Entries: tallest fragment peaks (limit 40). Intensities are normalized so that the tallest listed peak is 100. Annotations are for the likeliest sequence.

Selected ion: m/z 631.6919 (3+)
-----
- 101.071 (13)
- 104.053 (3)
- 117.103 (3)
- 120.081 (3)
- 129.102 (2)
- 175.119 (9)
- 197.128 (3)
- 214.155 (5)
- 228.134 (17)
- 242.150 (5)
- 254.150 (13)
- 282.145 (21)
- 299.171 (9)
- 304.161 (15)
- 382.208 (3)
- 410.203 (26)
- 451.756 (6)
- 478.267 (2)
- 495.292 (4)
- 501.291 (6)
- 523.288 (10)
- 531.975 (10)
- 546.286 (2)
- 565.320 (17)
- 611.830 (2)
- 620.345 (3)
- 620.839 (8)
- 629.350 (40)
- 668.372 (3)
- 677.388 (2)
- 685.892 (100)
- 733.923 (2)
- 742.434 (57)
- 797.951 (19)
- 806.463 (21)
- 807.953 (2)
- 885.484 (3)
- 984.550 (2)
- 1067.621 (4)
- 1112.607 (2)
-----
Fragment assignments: 101.071: imm. Q, 175.119: y1, 214.155: int. QI-28, 228.134: int. VQ, 242.150: int. QI, 254.150: a3, 282.145: b3, 299.171: int. AVQ, 304.161: y2, 382.208: a4, 410.203: b4, 451.756: y7^2+, 495.292: a5, 501.291: y8^2+, 523.288: b5, 546.286: y4, 565.320: y9^2+, 620.345: y10-18^2+, 620.839: y10-17^2+, 629.350: y10^2+, 685.892: y11^2+, 733.923: y12-17^2+, 742.434: y12^2+, 797.951: y13-17^2+, 806.463: y13^2+, 885.484: y7-17, 984.550: y8-17, 1112.607: y9-17
Sequences that fit: {"[Gln->pyro-Glu]-QAVQILQQVTVRLEER": 0.99}
PTMs: cyclisation to pyroglutamate on the N-terminus
Molecular formula: C82H141N25O26
Precursor error: +3.1 ppm
Cleavages seen: 10 of 15
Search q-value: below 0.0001
Precursor neutral mass: 1892.054 Da
Order taken from the database: Q1-V3, T10-R12, L13-E14

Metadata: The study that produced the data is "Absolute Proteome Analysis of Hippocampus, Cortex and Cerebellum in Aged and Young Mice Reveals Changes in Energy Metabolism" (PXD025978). The sample comes from Mus musculus. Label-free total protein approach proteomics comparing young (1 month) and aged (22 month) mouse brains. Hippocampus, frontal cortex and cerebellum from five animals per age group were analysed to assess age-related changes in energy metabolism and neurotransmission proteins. Sample details: strain: C57BL/10J; extract: SDS lysate, MED FASP LysC and trypsin digest. Peptides were produced with trypsin as the protease. Fragmentation by HCD; spectra measured on Q Exactive HF.